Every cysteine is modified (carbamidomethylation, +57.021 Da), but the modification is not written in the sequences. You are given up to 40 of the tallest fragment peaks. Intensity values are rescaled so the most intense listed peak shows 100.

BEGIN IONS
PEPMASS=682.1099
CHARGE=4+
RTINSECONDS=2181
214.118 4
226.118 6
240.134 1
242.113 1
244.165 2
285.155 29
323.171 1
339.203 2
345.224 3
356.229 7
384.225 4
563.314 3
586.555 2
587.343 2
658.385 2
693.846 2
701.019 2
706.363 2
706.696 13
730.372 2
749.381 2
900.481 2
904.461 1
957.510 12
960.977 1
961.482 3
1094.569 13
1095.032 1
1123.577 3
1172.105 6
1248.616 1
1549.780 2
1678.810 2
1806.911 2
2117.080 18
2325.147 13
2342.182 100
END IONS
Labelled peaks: y3 +GLR 345.224, y5 +LE 587.343, y6 +A 658.385, y8 +NQ 900.481, y9 +G 957.510, y10 +H 1094.569, y14 1549.780, y15 +E 1678.810, y16 +K 1806.911, y17^2 +N 960.977, y19 +PV 2117.080, y19^3 706.363, y22 +PGA 2342.182, b3 +AVN 285.155, b4 +V 384.225, y22-17 2325.147, b18-18^2 904.461, b19-18^2 961.482, a4 356.229, int VN 214.118, int PGA 226.118, int PGAP 323.171
Best match: AVNVPGAPVNKEQAQQHGNQALEGLR
ID confidence: 0.99
PTMs: none
Monoisotopic mass: 2724.4056 Da
Precursor mass error: +1.8 ppm
Bonds covered: 13 of 25
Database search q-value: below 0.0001
Organism: Sordaria macrospora
Measured neutral mass: 2724.410 Da
Residues whose order the peaks leave open: A1-N3, P5-A7, P8-V9, Q13-Q16, N19-Q20, L22-E23, G24-R26

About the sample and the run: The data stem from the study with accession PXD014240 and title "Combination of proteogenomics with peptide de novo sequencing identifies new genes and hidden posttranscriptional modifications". The specimen is from Sordaria macrospora. The sample: strain: R19027 (wild type); genotype: wild type; genome: PRJNA391581; material: mycelium; time: 7 days; medium: BMM liquid medium; method: trypsin digestion, pH 8. Enzyme: trypsin.